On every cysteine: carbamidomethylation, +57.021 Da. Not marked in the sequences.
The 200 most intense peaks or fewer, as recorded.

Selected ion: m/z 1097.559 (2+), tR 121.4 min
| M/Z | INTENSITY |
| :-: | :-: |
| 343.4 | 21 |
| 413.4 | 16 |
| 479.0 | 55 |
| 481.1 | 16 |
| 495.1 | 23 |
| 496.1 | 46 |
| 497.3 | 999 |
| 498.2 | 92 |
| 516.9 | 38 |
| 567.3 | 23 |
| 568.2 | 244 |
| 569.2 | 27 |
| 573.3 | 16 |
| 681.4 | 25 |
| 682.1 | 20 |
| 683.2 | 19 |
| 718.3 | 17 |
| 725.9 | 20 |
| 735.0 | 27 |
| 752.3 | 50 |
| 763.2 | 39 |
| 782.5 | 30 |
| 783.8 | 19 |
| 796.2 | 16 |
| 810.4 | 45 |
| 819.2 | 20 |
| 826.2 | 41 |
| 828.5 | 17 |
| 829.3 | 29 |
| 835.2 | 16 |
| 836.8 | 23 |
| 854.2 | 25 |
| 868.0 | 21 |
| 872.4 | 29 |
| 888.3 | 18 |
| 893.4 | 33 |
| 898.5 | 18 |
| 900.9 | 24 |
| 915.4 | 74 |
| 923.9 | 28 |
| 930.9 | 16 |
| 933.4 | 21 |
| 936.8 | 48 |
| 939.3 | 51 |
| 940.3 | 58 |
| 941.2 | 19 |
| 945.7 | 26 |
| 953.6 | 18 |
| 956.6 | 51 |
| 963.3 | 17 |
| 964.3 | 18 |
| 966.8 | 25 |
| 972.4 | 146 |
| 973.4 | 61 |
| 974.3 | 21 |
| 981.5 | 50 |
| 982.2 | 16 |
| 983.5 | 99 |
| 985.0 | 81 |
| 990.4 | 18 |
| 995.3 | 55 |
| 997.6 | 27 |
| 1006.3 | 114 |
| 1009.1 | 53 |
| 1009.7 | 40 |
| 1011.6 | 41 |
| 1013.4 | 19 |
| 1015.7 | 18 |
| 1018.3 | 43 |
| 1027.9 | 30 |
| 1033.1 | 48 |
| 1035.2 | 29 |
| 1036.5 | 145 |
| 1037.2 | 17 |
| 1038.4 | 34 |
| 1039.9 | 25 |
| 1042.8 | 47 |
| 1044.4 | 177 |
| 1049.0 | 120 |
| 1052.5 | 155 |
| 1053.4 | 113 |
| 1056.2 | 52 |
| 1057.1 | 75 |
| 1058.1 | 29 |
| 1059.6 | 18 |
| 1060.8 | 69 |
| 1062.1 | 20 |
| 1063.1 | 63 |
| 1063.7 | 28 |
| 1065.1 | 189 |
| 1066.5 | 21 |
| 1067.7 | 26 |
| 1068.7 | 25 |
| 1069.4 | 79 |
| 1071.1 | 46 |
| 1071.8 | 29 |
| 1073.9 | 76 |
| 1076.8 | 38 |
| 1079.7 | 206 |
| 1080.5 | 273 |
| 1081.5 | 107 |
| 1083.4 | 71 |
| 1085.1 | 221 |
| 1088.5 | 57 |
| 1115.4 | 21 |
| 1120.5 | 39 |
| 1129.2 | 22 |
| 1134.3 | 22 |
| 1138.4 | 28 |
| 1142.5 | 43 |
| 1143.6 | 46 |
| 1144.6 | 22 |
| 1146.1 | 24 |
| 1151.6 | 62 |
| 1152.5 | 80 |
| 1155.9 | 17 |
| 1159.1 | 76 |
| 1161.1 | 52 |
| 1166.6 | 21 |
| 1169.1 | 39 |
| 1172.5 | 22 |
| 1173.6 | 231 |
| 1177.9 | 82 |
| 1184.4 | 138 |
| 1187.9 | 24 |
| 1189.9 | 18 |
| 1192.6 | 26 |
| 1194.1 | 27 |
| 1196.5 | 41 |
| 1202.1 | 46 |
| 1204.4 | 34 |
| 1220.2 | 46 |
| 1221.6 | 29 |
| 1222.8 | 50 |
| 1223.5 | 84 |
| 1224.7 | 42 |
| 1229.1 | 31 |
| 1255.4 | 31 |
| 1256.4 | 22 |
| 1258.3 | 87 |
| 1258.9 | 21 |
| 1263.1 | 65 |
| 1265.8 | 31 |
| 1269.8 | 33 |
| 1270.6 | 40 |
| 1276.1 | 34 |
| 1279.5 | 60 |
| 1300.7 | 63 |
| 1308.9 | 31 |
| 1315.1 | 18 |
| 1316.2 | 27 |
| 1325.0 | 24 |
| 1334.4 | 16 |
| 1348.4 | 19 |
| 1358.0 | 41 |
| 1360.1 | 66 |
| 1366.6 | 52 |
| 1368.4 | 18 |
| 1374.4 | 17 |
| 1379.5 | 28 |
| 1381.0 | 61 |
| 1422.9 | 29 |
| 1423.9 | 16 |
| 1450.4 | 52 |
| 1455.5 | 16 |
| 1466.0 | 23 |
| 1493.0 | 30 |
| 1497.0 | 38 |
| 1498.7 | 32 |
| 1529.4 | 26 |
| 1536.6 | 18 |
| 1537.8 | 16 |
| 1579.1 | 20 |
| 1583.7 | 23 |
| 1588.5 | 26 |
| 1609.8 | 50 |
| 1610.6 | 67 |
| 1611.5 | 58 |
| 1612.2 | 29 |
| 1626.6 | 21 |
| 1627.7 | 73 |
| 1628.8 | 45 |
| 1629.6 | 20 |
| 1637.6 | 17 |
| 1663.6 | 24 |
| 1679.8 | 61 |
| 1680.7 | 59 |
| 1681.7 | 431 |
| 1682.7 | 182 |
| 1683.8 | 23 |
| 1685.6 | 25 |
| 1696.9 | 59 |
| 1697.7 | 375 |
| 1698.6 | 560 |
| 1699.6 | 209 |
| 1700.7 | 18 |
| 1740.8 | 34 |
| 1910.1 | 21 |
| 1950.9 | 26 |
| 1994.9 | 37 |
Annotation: 497.3 y5, 498.2 y5+i, 568.2 y6, 569.2 y6+i, 681.4 y7, 810.4 y8-H2O, 826.2 b7, 915.4 y9, 939.3 b8, 972.4 y10, 973.4 y10+i, 1052.5 b9, 1053.4 b9+i, 1142.5 y12, 1151.6 b10, 1366.6 b13, 1679.8 b16-H2O, 1680.7 b16-H2O+i, 1697.7 b16
Suggested sequence: YADTLFDILVAGSM(+15.99)LAPGGTR(+10.01)
Est. probability: 0.85
Molecular formula: C91[13C]6H154N20[15N]4O31S
Calculated monoisotopic mass: 2193.1015 Da
Intensity explained: 23%
Bonds covered: 10 of 20
Taxon: Homo sapiens
Precursor neutral mass: 2193.103 Da
Order not shown by the fragments: Y1-D7, P17-R21

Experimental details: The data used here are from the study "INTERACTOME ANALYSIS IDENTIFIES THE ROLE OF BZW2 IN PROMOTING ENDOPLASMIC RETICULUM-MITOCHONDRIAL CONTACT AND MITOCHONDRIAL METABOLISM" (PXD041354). Species sampled: Homo sapiens. The sample: strain: HEK293; material: cells; genotype: stable BZW2 expression; extract: anti-FLAG immunoprecipitation. Protease used: trypsin. Which instrument and fragmentation? Orbitrap Fusion and CID. The fragment scans are low resolution (about ±0.5 m/z).